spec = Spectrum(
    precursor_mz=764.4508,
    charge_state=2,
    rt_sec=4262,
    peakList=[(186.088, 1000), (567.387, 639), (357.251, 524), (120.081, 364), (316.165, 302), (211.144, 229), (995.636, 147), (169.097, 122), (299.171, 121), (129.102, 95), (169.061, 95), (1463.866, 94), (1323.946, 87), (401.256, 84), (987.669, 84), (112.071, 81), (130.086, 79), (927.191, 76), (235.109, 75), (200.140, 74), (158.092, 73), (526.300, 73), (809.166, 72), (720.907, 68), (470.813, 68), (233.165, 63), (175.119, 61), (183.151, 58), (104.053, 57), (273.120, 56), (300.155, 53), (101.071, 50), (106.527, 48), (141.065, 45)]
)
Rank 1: ANIFSPAFIPLPLK
Reliability: 0.90
PTMs: none
Error: +0.6 ppm
Cleavages seen: 5 of 13
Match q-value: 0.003
Protein: Cytidyltransferase-like protein (TPE_2229, S6A1I6)
Location: 367-380
Measured neutral mass: 1526.887 Da
Assignments: y3 (357.251) | y5 (567.387) | y9 (995.636) | b2 (186.088) | b3 (299.171) | y1-H2O (129.102) | y1-NH3 (130.086) | b2-NH3 (169.061) | a2 (158.092) | internal PA (169.097) | internal IP-CO (183.151) | internal IP (211.144) | internal FS (235.109) | internal PAF (316.165) | internal PAFIP (526.300) | imm(F) (120.081)

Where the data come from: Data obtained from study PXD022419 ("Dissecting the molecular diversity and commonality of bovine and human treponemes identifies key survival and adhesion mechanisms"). Recorded for this sample: organism: Treponema pedis; material: cell pellet. Peptides were generated by digestion with trypsin. The instrument was Q Exactive.